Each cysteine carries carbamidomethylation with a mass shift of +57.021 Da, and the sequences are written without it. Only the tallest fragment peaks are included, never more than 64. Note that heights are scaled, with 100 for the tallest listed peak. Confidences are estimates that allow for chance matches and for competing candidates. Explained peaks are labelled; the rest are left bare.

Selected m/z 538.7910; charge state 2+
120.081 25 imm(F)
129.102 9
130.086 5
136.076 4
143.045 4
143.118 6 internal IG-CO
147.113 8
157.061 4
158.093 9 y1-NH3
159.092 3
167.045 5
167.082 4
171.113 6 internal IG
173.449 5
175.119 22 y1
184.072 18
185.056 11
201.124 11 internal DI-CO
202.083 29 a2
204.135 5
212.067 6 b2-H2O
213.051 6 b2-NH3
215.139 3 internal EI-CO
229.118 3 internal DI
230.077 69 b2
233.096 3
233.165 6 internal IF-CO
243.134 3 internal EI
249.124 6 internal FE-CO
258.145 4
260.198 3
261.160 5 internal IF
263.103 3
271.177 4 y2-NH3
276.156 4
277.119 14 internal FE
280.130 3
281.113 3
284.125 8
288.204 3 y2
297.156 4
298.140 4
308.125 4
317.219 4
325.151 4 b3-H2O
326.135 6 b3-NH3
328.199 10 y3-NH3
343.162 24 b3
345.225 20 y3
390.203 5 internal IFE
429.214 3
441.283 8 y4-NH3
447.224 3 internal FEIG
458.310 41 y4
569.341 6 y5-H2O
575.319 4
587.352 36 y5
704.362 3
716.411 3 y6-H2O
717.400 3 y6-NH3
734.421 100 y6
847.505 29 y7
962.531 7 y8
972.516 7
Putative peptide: NDIFEIGLR, probability 99%
Formula: C48H77N13O15
Intensity explained: 78%
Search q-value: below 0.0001
Protein: TonB-dependent receptor plug domain protein (HMPREF0397_0113, D5RA78)
Species: Fusobacterium nucleatum

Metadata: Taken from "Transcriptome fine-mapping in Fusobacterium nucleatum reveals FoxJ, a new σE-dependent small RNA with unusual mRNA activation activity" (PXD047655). The sample was obtained from Fusobacterium nucleatum subsp. nucleatum ATCC 23726. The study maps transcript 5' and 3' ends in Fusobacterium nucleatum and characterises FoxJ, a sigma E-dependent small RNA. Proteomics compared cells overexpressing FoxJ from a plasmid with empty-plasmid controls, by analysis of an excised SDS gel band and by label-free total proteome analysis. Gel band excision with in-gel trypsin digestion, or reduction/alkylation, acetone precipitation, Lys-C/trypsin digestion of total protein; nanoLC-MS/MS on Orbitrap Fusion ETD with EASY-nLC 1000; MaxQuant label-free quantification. Protein cleavage by trypsin. Fragmentation by HCD; spectra measured on Orbitrap Fusion.